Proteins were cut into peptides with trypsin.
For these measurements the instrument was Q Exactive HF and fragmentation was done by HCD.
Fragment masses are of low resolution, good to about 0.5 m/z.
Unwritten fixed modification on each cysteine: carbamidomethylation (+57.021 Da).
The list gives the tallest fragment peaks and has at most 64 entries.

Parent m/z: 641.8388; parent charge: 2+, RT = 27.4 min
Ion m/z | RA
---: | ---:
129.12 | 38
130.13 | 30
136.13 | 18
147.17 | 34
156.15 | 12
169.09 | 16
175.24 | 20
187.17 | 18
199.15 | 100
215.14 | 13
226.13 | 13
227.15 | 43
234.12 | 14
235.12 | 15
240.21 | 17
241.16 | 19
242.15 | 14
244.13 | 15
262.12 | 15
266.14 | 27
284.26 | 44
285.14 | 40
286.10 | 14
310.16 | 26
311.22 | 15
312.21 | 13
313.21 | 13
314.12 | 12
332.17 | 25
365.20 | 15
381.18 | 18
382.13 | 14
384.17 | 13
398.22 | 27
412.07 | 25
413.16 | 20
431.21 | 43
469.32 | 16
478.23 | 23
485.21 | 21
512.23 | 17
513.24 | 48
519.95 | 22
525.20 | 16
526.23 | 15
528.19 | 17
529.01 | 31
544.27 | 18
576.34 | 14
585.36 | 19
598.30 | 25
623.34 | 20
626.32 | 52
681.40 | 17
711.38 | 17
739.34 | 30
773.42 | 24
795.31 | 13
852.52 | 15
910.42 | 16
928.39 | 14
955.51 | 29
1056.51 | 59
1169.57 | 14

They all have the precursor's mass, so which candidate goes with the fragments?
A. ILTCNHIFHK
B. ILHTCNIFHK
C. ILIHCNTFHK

Answer: A

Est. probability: 0.99
Peak annotations:
* 129.12 = y1-H2O
* 147.17 = y1
* 199.15 = a2
* 227.15 = b2
* 266.14 = y2-H2O
* 284.26 = y2
* 310.16 = b3-H2O
* 398.22 = y6++
* 431.21 = y3
* 478.23 = y7++
* 529.01 = y8++
* 544.27 = y4
* 585.36 = y9++ or b5-NH3
* 681.40 = y5
* 711.38 = a6
* 739.34 = b6
* 795.31 = y6
* 852.52 = b7
* 955.51 = y7
* 1056.51 = y8
* 1169.57 = y9